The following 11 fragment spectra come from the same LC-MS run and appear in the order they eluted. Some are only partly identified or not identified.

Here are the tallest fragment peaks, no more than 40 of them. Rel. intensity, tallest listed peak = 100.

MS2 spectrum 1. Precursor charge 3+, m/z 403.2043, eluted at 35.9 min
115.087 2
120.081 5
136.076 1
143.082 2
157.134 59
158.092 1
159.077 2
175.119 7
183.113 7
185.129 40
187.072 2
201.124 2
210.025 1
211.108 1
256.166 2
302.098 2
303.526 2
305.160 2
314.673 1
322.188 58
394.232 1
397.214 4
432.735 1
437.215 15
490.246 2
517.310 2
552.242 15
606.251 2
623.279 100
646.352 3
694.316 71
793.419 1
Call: EVDAFEDVKR [0.90]
Identified fragments: 120.081 -> imm. F, 158.092 -> y1-NH3, 175.119 -> y1, 201.124 -> a2, 211.108 -> b2-H2O, 314.673 -> y5-H2O^2, 397.214 -> y6^2, 432.735 -> y7^2, 490.246 -> y8^2, 517.310 -> y4, 646.352 -> y5, 793.419 -> y6

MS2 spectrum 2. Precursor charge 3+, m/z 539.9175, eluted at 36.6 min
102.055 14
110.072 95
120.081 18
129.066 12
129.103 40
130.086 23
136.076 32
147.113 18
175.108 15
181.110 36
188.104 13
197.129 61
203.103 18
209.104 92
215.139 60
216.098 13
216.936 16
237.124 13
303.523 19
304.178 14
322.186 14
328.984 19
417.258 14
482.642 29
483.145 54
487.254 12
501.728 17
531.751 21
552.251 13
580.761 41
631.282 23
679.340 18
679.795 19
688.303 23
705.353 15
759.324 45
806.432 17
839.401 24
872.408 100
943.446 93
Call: EINTGTYC(cam)FDNRK [0.99]
Identified fragments: 102.055 -> a1, 120.081 -> imm. F, 129.103 -> y1-H2O, 130.086 -> y1-NH3, 136.076 -> imm. Y, 147.113 -> y1, 215.139 -> a2, 417.258 -> y3, 501.728 -> y7^2, 552.251 -> y8^2, 580.761 -> y9^2, 631.282 -> y10^2, 679.795 -> y11-NH3^2, 688.303 -> y11^2
Probable second peptide in the scan: HAIC(cam)FNYR (2+, m/z 540.76): 209.104 -> b2, 322.186 -> b3, 759.324 -> y5, 872.408 -> y6, 943.446 -> y7

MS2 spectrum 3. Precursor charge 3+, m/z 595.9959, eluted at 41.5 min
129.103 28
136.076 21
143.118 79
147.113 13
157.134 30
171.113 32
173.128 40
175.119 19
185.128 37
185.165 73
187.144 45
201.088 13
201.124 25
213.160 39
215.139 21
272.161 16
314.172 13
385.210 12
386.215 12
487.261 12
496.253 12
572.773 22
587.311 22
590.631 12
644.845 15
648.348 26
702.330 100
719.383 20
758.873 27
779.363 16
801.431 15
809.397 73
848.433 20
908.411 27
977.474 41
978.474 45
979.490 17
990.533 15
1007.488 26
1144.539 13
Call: LAAEILDASNNTGAAVKK [0.60]
Identified fragments: 129.103 -> y1-H2O, 147.113 -> y1, 157.134 -> a2, 185.128 -> b2, 385.210 -> b4, 644.845 -> y13^2, 801.431 -> y16^2
Probable second peptide in the scan: GITISTAHVEYETPNR (3+, m/z 596.64): 171.113 -> b2, 175.119 -> y1, 272.161 -> b3, 386.215 -> y3, 487.261 -> y4, 908.411 -> y7, 1007.488 -> y8, 1144.539 -> y9

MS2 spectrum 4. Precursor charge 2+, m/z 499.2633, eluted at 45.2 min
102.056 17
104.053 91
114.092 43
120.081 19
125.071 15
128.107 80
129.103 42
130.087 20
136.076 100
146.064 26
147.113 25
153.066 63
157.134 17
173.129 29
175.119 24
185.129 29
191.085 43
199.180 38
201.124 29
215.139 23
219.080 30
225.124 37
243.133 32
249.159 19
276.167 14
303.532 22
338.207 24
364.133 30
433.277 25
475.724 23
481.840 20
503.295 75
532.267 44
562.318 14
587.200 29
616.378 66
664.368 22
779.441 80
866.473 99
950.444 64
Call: MSYLNITR [0.99]
Identified fragments: 104.053 -> imm. M, 136.076 -> imm. Y, 175.119 -> y1, 191.085 -> a2, 215.139 -> int(IT), 219.080 -> b2, 276.167 -> y2, 364.133 -> b3-H2O, 503.295 -> y4, 616.378 -> y5, 779.441 -> y6, 866.473 -> y7

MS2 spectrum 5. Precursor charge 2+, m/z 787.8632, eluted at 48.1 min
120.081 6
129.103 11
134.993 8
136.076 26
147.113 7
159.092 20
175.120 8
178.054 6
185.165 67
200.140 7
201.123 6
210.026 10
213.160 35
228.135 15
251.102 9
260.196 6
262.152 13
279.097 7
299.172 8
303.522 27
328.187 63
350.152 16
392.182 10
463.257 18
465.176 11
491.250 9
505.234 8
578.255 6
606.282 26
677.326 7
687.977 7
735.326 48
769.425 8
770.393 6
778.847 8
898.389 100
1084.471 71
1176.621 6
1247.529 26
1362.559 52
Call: VLDYWYETNESR [0.99]
Identified fragments: 136.076 -> imm. Y, 159.092 -> imm. W, 175.120 -> y1, 185.165 -> a2, 213.160 -> b2, 251.102 -> int(DY-CO), 262.152 -> y2, 279.097 -> int(DY), 328.187 -> b3, 350.152 -> int(YW), 392.182 -> int(LDY), 463.257 -> a4, 465.176 -> int(DYW), 491.250 -> b4, 505.234 -> y4, 606.282 -> y5, 677.326 -> b5, 735.326 -> y6, 778.847 -> precursor-H2O^2, 898.389 -> y7, 1084.471 -> y8, 1247.529 -> y9, 1362.559 -> y10

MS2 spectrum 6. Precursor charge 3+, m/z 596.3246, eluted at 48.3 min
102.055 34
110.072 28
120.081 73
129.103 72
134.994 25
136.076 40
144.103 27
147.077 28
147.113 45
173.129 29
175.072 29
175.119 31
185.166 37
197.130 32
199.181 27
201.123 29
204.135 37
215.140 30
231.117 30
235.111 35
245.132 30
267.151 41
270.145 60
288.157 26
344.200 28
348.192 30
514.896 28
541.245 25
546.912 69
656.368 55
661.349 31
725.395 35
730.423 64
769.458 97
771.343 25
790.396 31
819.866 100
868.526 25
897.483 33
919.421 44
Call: DRIAISIVEEAEKEGK [0.90]
Identified fragments: 102.055 -> imm. E, 129.103 -> y1-H2O, 147.113 -> y1, 204.135 -> y2, 656.368 -> b6, 661.349 -> y6, 769.458 -> b7, 790.396 -> y7, 868.526 -> b8

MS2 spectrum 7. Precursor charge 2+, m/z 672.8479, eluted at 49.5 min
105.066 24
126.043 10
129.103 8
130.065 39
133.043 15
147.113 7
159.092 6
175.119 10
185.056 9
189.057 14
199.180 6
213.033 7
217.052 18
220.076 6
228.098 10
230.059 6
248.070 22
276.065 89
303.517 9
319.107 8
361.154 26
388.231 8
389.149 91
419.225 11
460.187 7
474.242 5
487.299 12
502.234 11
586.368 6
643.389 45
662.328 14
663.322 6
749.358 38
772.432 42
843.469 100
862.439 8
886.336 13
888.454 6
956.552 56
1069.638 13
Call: C(cam)DIIAEGVVAAAR [0.90]
Identified fragments: 133.043 -> a1, 175.119 -> y1, 248.070 -> a2, 276.065 -> b2, 361.154 -> a3, 388.231 -> y4, 389.149 -> b3, 474.242 -> a4, 487.299 -> y5, 502.234 -> b4, 586.368 -> y6, 643.389 -> y7, 772.432 -> y8, 843.469 -> y9, 956.552 -> y10, 1069.638 -> y11

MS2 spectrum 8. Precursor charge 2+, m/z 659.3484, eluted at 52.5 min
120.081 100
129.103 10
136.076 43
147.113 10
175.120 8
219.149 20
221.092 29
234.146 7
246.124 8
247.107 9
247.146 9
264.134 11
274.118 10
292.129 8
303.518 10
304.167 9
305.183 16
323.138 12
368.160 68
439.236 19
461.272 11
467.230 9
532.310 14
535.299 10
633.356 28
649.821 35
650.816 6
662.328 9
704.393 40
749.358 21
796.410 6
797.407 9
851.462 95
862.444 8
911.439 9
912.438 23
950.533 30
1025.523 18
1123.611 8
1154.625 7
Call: YGFVFATAGVASK [0.99]
Identified fragments: 120.081 -> imm. F, 129.103 -> y1-H2O, 136.076 -> imm. Y, 147.113 -> y1, 219.149 -> int(FV-CO), 221.092 -> b2, 234.146 -> y2, 247.146 -> int(FV), 304.167 -> int(GFV), 305.183 -> y3, 368.160 -> b3, 439.236 -> a4, 461.272 -> y5, 467.230 -> b4, 532.310 -> y6, 633.356 -> y7, 704.393 -> y8, 851.462 -> y9, 950.533 -> y10, 1154.625 -> y12

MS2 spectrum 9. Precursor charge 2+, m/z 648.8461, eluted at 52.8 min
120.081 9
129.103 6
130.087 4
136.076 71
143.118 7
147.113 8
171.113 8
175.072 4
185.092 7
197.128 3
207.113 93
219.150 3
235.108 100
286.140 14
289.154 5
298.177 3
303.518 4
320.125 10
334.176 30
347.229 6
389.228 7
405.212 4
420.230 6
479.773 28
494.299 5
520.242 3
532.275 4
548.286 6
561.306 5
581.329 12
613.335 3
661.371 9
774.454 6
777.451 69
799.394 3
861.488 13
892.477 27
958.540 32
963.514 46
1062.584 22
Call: SFVADPVSFTVK [0.99]
Identified fragments: 120.081 -> imm. F, 129.103 -> y1-H2O, 130.087 -> y1-NH3, 143.118 -> int(VA-CO), 147.113 -> y1, 171.113 -> int(VA), 197.128 -> int(PV), 207.113 -> a2, 235.108 -> b2, 286.140 -> int(VAD), 334.176 -> b3, 347.229 -> y3, 389.228 -> y7^2, 405.212 -> b4, 494.299 -> y4, 520.242 -> b5, 532.275 -> int(PVSFT), 581.329 -> y5, 777.451 -> y7, 892.477 -> y8, 963.514 -> y9, 1062.584 -> y10

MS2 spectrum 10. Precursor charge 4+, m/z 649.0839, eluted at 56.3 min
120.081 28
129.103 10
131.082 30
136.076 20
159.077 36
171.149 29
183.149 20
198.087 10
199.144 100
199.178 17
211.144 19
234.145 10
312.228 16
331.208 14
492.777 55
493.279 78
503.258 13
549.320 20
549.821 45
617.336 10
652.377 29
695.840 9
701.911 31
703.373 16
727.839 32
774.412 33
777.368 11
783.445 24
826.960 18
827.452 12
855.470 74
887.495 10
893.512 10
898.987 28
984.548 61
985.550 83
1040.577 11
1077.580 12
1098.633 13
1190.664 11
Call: ILTDHLSLFVGLTDEAKDTETM(ox)K [0.60]
Identified fragments: 120.081 -> imm. F, 129.103 -> y1-H2O, 199.178 -> a2, 695.840 -> y13-CH4SO^2, 727.839 -> y13^2, 777.368 -> y14^2, 893.512 -> b8, 1040.577 -> b9

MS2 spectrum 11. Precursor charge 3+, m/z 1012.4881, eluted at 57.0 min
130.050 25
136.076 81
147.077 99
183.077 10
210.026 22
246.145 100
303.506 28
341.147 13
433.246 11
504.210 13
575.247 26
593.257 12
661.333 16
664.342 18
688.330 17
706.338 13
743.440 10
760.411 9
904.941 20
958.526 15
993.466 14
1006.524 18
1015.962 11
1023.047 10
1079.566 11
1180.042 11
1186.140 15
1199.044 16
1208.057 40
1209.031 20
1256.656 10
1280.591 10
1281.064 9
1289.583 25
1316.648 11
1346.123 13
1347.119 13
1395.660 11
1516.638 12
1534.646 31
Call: EAGTYAIVC(cam)ETHSDPKDGVPMVGYLVVQ [0.90]
Identified fragments: 130.050 -> y1-NH3, 136.076 -> imm. Y, 147.077 -> y1, 183.077 -> b2-H2O, 246.145 -> y2, 341.147 -> b4-H2O, 433.246 -> int(VGYL), 504.210 -> b5-H2O, 575.247 -> b6-H2O, 593.257 -> b6, 661.333 -> int(PMVGYL), 688.330 -> b7-H2O, 706.338 -> b7, 1015.962 -> b19^2, 1199.044 -> b23-H2O^2, 1208.057 -> b23^2, 1281.064 -> b24-NH3^2, 1289.583 -> b24^2, 1346.123 -> b25^2, 1395.660 -> b26^2, 1516.638 -> b14-H2O, 1534.646 -> b14

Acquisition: This one is from Cohnella sp. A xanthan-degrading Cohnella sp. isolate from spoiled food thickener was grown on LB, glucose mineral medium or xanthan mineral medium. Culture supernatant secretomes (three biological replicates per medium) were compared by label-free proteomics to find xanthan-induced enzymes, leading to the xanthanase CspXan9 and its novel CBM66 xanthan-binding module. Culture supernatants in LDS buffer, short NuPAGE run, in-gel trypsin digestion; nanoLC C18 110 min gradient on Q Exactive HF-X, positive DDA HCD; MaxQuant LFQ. Sample details: strain: 56 VKM B-36720; genome: JAZDQE000000000; material: culture supernatant (secretome); extract: in-gel tryptic digest. Proteins were subjected to digestion with trypsin. Fragmentation = HCD.